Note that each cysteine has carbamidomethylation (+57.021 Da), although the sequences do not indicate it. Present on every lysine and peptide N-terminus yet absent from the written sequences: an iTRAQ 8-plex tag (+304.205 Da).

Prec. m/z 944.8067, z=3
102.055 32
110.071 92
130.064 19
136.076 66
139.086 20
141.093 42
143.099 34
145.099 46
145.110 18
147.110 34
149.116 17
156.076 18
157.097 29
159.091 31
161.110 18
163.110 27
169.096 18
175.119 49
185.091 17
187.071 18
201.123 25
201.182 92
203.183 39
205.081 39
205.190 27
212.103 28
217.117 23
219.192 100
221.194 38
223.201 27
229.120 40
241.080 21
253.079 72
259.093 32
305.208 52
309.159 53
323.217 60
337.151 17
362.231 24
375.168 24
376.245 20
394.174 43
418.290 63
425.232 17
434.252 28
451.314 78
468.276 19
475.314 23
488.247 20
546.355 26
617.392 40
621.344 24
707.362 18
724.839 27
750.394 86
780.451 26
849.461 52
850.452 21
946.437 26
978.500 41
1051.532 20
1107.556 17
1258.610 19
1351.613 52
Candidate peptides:
1) GSTAEVEEEDPMLVVHPNYIIDA - 0.90
Formula: C117[13C]7H194N29[15N]O43S; Precursor mass error: +5.0 ppm; Matched intensity: 25%; From protein: DNA replication licensing factor MCM6 (C7M84_002576, A0A423TQL9); Protein's organism: Penaeus vannamei; Observed mass: 2831.398 Da
Ion assignments: [(205.081, "y2"), (362.231, "b1"), (621.344, "b4"), (750.394, "b5"), (849.461, "b6"), (978.500, "b7"), (1107.556, "b8"), (1351.613, "b10"), (187.071, "y2-H2O"), (488.247, "internal PNYI"), (102.055, "immonium E"), (110.071, "immonium H"), (136.076, "immonium Y")]

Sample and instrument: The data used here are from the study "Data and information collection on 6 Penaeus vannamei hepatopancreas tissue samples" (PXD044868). Sample origin: Penaeus vannamei. Conditions of this sample: material: hepatopancreas; treatment: white spot syndrome virus infection; time: 12 h post infection. Digest: trypsin. Acquired on Q Exactive HF.